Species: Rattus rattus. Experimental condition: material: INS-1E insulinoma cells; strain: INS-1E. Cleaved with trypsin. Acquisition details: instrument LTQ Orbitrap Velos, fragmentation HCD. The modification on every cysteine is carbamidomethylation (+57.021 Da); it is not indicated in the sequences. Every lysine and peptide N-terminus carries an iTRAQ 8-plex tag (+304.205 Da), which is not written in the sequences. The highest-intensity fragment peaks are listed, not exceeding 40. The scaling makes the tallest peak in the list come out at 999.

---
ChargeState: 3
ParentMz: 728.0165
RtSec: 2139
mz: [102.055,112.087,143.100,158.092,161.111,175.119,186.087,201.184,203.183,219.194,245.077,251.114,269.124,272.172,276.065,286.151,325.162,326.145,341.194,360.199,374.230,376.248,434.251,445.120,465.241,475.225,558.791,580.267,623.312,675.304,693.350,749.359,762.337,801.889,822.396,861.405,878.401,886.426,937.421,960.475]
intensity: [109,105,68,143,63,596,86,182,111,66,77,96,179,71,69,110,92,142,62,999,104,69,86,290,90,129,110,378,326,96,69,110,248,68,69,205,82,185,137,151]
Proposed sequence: CDLEDERVVSAEDGQR (prob. 99%)
Modifications: only the fixed ones
Formula: C80[13C]7H144N27[15N]O35S
Matched intensity: 67%
Backbone bonds with an ion: 13 of 15
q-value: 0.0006
Neutral mass: 2181.028 Da
Residues whose order the peaks leave open: A11-E12, G14-Q15
Peak identities: 102.055 immonium E, 112.087 immonium R-NH3, 158.092 y1-NH3, 175.119 y1, 186.087 int GQ, 245.077 int ED, 286.151 y2-NH3, 360.199 y3, 465.241 b1, 475.225 y4, 558.791 y10^2, 580.267 b2, 623.312 y11^2, 675.304 y6, 693.350 b3, 762.337 y7, 801.889 y14^2, 822.396 b4, 861.405 y8, 937.421 b5, 960.475 y9